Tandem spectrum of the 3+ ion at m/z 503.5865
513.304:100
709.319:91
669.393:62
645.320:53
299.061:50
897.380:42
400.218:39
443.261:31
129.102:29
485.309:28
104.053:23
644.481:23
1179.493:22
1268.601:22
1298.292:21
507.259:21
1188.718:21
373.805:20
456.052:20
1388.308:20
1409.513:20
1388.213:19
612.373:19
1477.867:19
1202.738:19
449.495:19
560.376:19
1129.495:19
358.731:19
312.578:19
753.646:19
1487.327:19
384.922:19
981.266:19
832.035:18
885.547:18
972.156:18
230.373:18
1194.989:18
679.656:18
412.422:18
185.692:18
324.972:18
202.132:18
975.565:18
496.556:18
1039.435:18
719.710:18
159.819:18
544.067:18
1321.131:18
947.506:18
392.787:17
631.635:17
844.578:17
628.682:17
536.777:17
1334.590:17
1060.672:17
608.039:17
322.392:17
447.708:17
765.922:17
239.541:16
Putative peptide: KGVDIVGMSDM[+15.9949]GGVK [fairly confident, 90%]
Mods: oxidation on M11
Molecular formula: C62H109N17O22S2
Calculated mass: 1507.7375 Da
Precursor error: +0.1 ppm
From protein: Uncharacterized protein (CHLRE_05g233050v5, A8JG73)
Location: 14-28
Neutral mass: 1507.738 Da
Stretches of unproven order: K1-D4, S9-D10, M11-K15
Peak assignments: immonium M at 104.053; y1-H2O at 129.102; b4 at 400.218; y5-CH4SO at 443.261; a5 at 485.309; y5 at 507.259; b5 at 513.304; b6 at 612.373; y7-CH4SO at 645.320; b7 at 669.393; y7 at 709.319; y9 at 897.380

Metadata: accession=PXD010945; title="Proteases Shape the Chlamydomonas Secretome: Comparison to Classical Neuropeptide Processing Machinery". Derived from Chlamydomonas reinhardtii. Conditions of this sample: material: soluble secretome of mating gametes; extract: SDS-PAGE gel slice, tryptic digest. Protease for the digest: trypsin. For these measurements the instrument was Orbitrap Fusion.